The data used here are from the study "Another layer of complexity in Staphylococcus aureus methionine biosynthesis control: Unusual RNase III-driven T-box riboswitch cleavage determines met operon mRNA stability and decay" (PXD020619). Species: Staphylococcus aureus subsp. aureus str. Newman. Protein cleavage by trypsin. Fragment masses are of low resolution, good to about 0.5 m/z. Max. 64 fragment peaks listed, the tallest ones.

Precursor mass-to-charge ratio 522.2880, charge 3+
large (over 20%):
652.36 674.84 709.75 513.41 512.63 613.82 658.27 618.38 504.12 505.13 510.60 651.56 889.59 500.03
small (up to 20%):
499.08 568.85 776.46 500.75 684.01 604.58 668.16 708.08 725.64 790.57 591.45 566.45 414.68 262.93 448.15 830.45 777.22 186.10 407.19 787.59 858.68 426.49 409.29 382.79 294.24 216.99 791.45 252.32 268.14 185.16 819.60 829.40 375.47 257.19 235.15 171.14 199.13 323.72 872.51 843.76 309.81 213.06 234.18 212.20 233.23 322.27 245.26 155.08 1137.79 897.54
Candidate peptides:
#1 VVLVTAMSPTPAGEGK[Label:13C(6)15N(2)] 65%
Ions assigned: 155.08: y1, 199.13: b2, 212.20: y2, 235.15: y5^2, 294.24: b3-H2O, 382.79: y8^2, 426.49: y9^2, 500.75: b10^2, 512.63: b5, 566.45: y6, 568.85: y12-H2O^2, 618.38: y13-H2O^2, 674.84: y14-H2O^2, 684.01: y14^2